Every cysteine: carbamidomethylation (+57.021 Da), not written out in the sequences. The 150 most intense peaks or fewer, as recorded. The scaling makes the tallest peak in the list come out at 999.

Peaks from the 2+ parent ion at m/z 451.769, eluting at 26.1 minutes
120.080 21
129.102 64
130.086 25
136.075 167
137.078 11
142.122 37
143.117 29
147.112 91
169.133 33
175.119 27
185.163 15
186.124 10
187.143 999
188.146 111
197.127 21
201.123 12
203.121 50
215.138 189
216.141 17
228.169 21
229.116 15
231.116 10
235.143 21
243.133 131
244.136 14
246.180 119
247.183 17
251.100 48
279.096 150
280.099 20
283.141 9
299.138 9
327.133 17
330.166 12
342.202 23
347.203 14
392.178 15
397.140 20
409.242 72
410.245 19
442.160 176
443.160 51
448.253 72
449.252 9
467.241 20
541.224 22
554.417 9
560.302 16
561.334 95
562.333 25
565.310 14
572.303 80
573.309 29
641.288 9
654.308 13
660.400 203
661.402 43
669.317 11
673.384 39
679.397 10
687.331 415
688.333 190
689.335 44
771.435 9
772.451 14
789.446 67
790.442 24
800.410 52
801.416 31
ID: IEVLTTAR
Confidence: 99%
Modifications: none; Formula: C39H71N11O13; Backbone bonds with an ion: 6 of 7; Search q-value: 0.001; Observed mass: 901.523 Da; Residues the ladder does not order: T6-A7
Matched peaks:
- 175.119: y1
- 215.138: a2
- 216.141: a2 M+1
- 243.133: b2
- 244.136: b2 M+1
- 342.202: b3
- 347.203: y3
- 448.253: y4
- 449.252: y4 M+1
- 561.334: y5
- 562.333: y5 M+1
- 660.400: y6
- 661.402: y6 M+1
- 771.435: y7-H2O
- 789.446: y7
- 790.442: y7 M+1

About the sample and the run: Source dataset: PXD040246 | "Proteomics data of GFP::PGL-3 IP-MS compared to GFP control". The sample was sourced from Caenorhabditis elegans. Conditions of this sample: material: embryos; treatment: heat stress (26 °C); extract: GFP-Trap immunoprecipitation. The digest was prepared with trypsin. Note that the data were acquired on Orbitrap Exploris 480 with HCD fragmentation.